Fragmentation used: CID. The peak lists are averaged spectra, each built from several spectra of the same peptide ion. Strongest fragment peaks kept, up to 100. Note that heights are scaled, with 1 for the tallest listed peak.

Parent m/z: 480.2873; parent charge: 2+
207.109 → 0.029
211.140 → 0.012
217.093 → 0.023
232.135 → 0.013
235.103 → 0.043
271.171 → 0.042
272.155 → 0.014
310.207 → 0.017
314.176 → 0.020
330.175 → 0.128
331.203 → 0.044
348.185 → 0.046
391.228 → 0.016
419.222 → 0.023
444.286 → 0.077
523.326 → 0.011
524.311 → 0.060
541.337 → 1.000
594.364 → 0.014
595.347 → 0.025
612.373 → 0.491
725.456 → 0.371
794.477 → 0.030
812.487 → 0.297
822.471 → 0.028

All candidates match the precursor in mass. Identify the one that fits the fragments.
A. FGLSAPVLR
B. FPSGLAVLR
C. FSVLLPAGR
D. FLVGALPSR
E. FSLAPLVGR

E. b and y ions matched to peaks: 1 for A, 1 for B, 4 for C, 1 for D and 11 for E.

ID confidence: near certain
Labelled peaks:
a2 207.109
internal PL 211.140
b2-H2O 217.093
y2 232.135
b2 235.103
y5^2 271.171
internal SLA 272.155
internal PLV 310.207
y3-NH3 314.176
b3-H2O 330.175
y3 331.203
b3 348.185
a4 391.228
b4 419.222
y4 444.286
y5-NH3 524.311
y5 541.337
y6-NH3 595.347
y6 612.373
y7 725.456
y8-H2O 794.477
y8 812.487